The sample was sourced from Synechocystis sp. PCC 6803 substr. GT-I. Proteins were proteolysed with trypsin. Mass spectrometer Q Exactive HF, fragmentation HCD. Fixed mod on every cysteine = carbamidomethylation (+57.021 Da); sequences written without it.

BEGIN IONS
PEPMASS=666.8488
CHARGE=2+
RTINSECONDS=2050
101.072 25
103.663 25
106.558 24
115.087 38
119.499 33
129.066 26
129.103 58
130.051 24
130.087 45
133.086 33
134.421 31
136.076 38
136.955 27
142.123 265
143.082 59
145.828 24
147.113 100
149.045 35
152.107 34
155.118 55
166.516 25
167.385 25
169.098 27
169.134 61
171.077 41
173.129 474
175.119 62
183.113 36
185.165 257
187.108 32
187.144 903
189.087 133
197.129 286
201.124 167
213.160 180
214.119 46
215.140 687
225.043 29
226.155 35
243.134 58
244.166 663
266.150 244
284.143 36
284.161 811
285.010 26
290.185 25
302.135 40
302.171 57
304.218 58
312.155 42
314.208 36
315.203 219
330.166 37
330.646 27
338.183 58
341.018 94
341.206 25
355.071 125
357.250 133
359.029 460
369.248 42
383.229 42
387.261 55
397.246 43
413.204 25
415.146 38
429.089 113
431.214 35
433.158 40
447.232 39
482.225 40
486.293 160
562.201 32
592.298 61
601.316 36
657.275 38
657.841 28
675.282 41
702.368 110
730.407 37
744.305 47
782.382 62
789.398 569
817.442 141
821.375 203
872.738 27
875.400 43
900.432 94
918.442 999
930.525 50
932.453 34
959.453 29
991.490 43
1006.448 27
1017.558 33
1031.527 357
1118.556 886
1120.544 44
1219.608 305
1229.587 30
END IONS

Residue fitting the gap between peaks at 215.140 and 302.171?
Here the gap is 87.031, a match for serine (S) with its residue mass of 87.032.

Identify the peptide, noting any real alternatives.
ITSIESTDELPK, probability 99%

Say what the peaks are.
| m/z | ion |
|---|---|
| 147.113 | y1 |
| 244.166 | y2 |
| 357.250 | y3 |
| 486.293 | y4 |
| 601.316 | y5 |
| 702.368 | y6 |
| 789.398 | y7 |
| 918.442 | y8 |
| 1031.527 | y9 |
| 1118.556 | y10 |
| 1219.608 | y11 |
| 215.140 | b2 |
| 302.171 | b3 |
| 129.103 | y1-H2O |
| 130.087 | y1-NH3 |
| 226.155 | y2-H2O |
| 900.432 | y8-H2O |
| 197.129 | b2-H2O |
| 284.161 | b3-H2O |
| 397.246 | b4-H2O |
| 187.144 | a2 |
| 657.841 | parent-H2O 2+ |
| 171.077 | int(TS-H2O) |
| 173.129 | int(SI-CO) |
| 183.113 | int(SI-H2O) |
| 189.087 | int(TS) |
| 201.124 | int(SI) |
| 243.134 | int(IE) |
| 312.155 | int(SIE-H2O) |
| 330.166 | int(SIE) |
| 431.214 | int(TSIE) |
| 433.158 | int(ESTD) |

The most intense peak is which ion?
m/z 918.442 is assigned as y8, that is, the last 8 residues (ESTDELPK), charge 1+.

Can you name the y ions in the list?
y1, y2, y3, y4, y5, y6, y7, y8, y9, y10 and y11.

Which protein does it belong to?
Transcription-repair-coupling factor (mfd, Q55750), residues 1071 to 1082.

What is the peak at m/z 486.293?
m/z 486.293 is y4: the last 4 residues (ELPK), charge 1+.